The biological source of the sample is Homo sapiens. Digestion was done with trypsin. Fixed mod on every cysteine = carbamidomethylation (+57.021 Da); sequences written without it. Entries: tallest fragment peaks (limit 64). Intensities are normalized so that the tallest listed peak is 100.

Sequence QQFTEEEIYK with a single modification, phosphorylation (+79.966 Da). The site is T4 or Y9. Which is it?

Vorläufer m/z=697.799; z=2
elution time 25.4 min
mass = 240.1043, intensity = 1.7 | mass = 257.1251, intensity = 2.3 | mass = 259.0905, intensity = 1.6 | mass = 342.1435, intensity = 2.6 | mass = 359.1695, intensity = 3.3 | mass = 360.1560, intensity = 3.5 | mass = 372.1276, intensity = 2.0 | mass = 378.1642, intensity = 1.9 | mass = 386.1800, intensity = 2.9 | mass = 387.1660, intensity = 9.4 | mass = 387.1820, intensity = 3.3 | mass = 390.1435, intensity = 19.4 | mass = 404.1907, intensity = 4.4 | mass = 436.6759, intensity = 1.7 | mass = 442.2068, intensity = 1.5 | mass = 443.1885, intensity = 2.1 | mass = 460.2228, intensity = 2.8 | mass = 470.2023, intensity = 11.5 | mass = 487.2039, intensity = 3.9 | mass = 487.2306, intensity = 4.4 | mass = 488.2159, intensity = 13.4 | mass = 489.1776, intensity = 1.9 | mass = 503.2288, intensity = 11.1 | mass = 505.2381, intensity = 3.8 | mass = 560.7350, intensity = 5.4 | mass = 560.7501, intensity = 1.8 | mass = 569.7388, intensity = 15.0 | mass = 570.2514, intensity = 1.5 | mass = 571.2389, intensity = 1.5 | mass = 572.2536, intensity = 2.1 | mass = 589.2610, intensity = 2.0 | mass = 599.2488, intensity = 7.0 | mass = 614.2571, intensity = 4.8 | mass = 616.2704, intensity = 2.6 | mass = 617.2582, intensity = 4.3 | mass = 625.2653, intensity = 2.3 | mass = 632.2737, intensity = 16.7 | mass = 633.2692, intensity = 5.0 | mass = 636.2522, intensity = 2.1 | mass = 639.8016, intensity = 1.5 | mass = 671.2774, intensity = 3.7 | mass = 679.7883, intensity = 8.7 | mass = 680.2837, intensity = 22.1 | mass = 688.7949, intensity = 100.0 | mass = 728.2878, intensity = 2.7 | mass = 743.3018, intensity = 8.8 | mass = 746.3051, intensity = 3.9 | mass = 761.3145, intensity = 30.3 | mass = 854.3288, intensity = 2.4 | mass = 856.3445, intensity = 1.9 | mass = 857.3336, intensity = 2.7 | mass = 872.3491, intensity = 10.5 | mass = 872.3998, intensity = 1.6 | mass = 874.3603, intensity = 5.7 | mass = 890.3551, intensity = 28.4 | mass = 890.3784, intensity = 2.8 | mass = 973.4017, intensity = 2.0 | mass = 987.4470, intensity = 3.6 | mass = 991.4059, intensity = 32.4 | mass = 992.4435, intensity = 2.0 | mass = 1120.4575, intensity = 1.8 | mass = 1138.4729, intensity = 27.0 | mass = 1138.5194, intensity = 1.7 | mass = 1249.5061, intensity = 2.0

The site of modification is Y9; the peptide is QQFTEEEIY[Phospho]K. Judged by y2 at 390.1435, y5 at 761.3145 and y6 at 890.3551, the fit is to Y9 and not to T4.

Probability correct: 0.99
Peak annotations:
257.13  b2
360.16  int FTE-H2O
378.16  int FTE
386.18  b3-H2O
387.17  b3-NH3
390.14  y2
404.19  b3
436.68  y6-H2O++
487.20  y7-H2O++
487.23  b4-H2O
488.22  b4-NH3
503.23  y3
505.24  b4
560.74  y8-H2O++
569.74  y8++
614.26  y4-H2O
616.27  b5-H2O
617.26  b5-NH3
632.27  y4
688.79  parent-H2O++
743.30  y5-H2O
746.31  b6-NH3
761.31  y5
872.35  y6-H2O
874.36  b7-H2O
890.36  y6
973.40  y7-H2O
987.45  b8-H2O
991.41  y7
1120.46  y8-H2O
1138.47  y8
1249.51  y9-NH3